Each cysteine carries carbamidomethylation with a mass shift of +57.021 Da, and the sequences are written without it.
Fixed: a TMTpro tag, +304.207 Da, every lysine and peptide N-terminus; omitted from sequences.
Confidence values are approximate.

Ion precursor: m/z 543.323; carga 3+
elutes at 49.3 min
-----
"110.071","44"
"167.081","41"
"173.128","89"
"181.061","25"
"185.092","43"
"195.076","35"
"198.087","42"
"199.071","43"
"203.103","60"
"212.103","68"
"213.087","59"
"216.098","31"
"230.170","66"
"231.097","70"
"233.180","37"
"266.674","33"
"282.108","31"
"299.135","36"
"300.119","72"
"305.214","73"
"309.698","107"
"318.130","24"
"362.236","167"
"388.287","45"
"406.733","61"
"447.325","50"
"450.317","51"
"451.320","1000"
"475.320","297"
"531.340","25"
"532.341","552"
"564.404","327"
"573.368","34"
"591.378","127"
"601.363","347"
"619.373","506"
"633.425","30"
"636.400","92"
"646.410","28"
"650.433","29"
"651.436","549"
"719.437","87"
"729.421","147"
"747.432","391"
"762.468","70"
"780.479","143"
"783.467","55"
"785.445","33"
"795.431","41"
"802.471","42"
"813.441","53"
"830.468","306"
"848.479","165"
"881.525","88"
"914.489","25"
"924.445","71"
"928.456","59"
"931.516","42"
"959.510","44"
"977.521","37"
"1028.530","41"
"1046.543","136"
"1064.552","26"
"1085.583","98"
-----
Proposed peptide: GLGSQTESLK
Certainty: 0.99
Elemental formula: C58[13C]14H124N14[15N]4O23; Matched intensity: 79%; Cleavages seen: 9 of 9; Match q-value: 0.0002; Protein: Disco-interacting protein 2 homolog C (Dip2c, D3ZZB0); Location: 1302-1311; Organism: Rattus norvegicus; Precursor neutral mass: 1626.947 Da
Identified fragments:
-----
"110.071","44" (unassigned)
"167.081","41" (unassigned)
"173.128","89" (unassigned)
"181.061","25" (unassigned)
"185.092","43" (unassigned)
"195.076","35" (unassigned)
"198.087","42" (int(SQ-18))
"199.071","43" (unassigned)
"203.103","60" (int(TE-28))
"212.103","68" (unassigned)
"213.087","59" (int(TE-18))
"216.098","31" (int(SQ))
"230.170","66" (unassigned)
"231.097","70" (int(TE))
"233.180","37" (unassigned)
"266.674","33" (unassigned)
"282.108","31" (unassigned)
"299.135","36" (unassigned)
"300.119","72" (int(TES-18))
"305.214","73" (cleaved tag)
"309.698","107" (unassigned)
"318.130","24" (int(TES))
"362.236","167" (b1)
"388.287","45" (unassigned)
"406.733","61" (unassigned)
"447.325","50" (a2)
"450.317","51" (unassigned)
"451.320","1000" (y1)
"475.320","297" (b2)
"531.340","25" (unassigned)
"532.341","552" (b3)
"564.404","327" (y2)
"573.368","34" (unassigned)
"591.378","127" (a4)
"601.363","347" (b4-18)
"619.373","506" (b4)
"633.425","30" (y3-18)
"636.400","92" (unassigned)
"646.410","28" (unassigned)
"650.433","29" (unassigned)
"651.436","549" (y3)
"719.437","87" (a5)
"729.421","147" (b5-18)
"747.432","391" (b5)
"762.468","70" (y4-18)
"780.479","143" (y4)
"783.467","55" (unassigned)
"785.445","33" (unassigned)
"795.431","41" (unassigned)
"802.471","42" (unassigned)
"813.441","53" (unassigned)
"830.468","306" (b6-18)
"848.479","165" (b6)
"881.525","88" (y5)
"914.489","25" (unassigned)
"924.445","71" (unassigned)
"928.456","59" (unassigned)
"931.516","42" (unassigned)
"959.510","44" (b7-18)
"977.521","37" (b7)
"1028.530","41" (unassigned)
"1046.543","136" (b8-18)
"1064.552","26" (b8)
"1085.583","98" (unassigned)
-----

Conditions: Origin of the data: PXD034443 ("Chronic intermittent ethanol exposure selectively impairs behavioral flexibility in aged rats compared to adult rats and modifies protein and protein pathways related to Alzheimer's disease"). Origin (species): Rattus norvegicus. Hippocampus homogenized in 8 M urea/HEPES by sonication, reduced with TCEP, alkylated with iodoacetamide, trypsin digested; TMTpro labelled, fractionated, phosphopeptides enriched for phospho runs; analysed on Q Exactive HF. Sample conditions: material: hippocampus; time: aged (70 weeks old at start); tmt mix: ethanol gavage and water gavage rats; fraction: 4. The enzyme used for digestion was trypsin. The peptides were measured on Q Exactive HF.